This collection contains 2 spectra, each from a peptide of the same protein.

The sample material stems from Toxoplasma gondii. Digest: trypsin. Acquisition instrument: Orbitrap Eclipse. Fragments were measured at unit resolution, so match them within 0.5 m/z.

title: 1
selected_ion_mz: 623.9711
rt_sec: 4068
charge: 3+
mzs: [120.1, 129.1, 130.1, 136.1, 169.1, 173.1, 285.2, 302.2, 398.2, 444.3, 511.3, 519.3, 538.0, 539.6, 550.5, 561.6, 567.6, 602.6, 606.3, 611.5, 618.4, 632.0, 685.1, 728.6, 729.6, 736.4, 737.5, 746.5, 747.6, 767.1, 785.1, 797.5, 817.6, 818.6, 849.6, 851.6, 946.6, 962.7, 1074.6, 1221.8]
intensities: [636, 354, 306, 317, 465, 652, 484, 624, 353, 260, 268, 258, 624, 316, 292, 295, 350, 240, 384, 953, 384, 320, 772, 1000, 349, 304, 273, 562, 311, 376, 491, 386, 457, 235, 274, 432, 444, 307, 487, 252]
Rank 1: GDELSFFGAEAGAVSERK
Reliability: 0.99
Ion assignments: imm. F (120.1) | y(1)-H2O (129.1) | b(2) (173.1) | b(3) (302.2) | y(4) (519.3) | y(11)^2 (538.0) | y(12)-H2O^2 (602.6) | y(12)^2 (611.5) | y(5) (618.4) | y(13)^2 (685.1) | y(14)^2 (728.6) | y(7) (746.5) | y(7) iso1 (747.6) | y(15)^2 (785.1) | y(8) (817.6) | y(8) iso1 (818.6) | y(16)^2 (849.6) | y(9) (946.6) | y(11) (1074.6) | y(12) (1221.8)

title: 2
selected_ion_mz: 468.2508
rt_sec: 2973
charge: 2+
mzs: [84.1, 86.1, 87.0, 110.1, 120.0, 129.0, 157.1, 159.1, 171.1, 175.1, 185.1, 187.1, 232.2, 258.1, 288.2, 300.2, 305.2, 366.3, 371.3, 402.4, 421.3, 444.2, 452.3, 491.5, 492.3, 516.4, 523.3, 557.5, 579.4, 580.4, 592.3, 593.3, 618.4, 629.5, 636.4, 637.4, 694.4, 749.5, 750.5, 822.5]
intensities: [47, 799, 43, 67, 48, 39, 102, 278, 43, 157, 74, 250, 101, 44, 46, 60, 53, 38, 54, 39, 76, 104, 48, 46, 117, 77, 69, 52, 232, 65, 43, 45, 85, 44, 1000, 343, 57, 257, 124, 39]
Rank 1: DALGSAVFR
Reliability: 0.99
Ion assignments: imm. L/I (86.1) | imm. F (120.0) | y(1)-H2O (157.1) | a(2) (159.1) | y(1) (175.1) | b(2) (187.1) | b(3) (300.2) | y(2)-NH3 (305.2) | y(3) (421.3) | b(5) (444.2) | y(4) (492.3) | y(5) (579.4) | y(5) iso1 (580.4) | y(6)-H2O (618.4) | y(6) (636.4) | y(6) iso1 (637.4) | y(7) (749.5) | y(7) iso1 (750.5)

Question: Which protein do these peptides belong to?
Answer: Uncharacterized protein (TGME49_202220, S8F387).

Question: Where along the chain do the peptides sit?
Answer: GDELSFFGAEAGAVSERK (181-198), DALGSAVFR (283-291).

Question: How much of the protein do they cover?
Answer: Covered residues: 27/1148 (2%).